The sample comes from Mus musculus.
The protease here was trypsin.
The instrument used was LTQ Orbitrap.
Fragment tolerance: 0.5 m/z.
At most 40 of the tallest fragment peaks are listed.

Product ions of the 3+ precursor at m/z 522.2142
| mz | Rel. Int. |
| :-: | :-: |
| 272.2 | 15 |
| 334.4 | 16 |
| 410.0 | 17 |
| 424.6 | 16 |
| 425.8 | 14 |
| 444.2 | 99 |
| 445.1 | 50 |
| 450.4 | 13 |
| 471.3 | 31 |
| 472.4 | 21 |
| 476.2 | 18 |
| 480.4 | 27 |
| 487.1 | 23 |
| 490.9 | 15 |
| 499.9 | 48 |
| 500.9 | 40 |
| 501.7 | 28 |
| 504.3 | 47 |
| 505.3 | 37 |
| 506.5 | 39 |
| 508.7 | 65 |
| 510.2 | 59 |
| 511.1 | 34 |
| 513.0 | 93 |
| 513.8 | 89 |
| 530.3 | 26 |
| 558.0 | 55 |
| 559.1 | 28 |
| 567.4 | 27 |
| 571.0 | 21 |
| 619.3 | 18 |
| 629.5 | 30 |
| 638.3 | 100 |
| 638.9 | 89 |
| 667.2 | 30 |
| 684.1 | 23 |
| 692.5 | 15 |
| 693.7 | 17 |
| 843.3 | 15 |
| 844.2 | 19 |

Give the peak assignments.
530.3: y4
667.2: y5 +H
334.4: y5²⁺
444.2: y7²⁺ +GY
508.7: y8²⁺ +E
558.0: y9²⁺ +V
638.3: y10²⁺ +C[+57.0215]

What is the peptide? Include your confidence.
C[+57.0215]EC[+57.0215]VEGYHFSDR[+6.0201], near certain

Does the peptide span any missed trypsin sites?
There are none.

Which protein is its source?
Nidogen-1 (Nid1, P10493), residues 734 to 745.

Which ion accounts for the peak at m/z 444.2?
That peak, m/z 444.2, is y7²⁺: the last 7 residues (GYHFSDR), charge 2+.